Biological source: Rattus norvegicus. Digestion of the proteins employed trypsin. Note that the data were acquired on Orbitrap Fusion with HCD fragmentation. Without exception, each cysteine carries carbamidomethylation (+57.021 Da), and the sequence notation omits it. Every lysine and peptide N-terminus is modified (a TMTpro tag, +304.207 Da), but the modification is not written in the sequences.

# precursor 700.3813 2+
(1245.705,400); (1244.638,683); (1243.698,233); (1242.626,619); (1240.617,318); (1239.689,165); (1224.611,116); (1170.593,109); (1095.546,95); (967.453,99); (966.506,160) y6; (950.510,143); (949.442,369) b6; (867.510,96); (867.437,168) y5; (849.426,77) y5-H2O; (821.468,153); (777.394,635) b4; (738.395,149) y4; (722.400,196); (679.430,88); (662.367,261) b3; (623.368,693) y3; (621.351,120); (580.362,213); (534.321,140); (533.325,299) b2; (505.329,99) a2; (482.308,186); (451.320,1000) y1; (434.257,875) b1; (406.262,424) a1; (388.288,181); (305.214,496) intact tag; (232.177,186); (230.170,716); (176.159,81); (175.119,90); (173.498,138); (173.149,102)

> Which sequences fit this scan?
EVEDGDK, probability 98%
Apparently also in the isolation window: TQSTVEK/2 at m/z 700.92, with 534.321 is b2; 580.362 is y2; 621.351 is b3; 679.430 is y3; 722.400 is b4; 821.468 is b5; 867.510 is y5; 950.510 is b6